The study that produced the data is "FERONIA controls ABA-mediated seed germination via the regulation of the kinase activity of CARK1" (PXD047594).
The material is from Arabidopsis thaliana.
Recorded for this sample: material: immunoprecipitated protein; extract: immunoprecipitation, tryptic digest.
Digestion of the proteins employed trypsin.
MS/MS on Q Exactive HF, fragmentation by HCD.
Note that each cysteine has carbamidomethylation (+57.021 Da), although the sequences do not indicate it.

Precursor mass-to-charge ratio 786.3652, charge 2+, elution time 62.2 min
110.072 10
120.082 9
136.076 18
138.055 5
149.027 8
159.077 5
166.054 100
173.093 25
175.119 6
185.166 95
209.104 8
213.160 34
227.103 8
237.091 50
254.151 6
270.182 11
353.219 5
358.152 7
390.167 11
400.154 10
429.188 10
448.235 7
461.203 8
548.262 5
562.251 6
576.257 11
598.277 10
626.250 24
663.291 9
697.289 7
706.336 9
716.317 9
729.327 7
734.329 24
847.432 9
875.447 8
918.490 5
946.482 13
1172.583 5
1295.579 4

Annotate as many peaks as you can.
166.054  y1
237.091  y2
400.154  y3
626.250  y5
697.289  y6
213.160  b2
270.182  b3
875.447  b8
946.482  b9
1172.583  b11
173.093  y2-64
562.251  y5-64
1295.579  y12-64
353.219  b4-18
185.166  a2
918.490  a9
159.077  int GT
209.104  int HA
227.103  int PE
358.152  int GYH
390.167  int PEY
429.188  int GYHA
461.203  int APEY
110.072  H immonium
120.082  F immonium
136.076  Y immonium

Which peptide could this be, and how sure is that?
VLGTFGYHAPEYAM(ox) (confidence 0.99)

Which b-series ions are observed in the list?
b2, b3, b8, b9 and b11.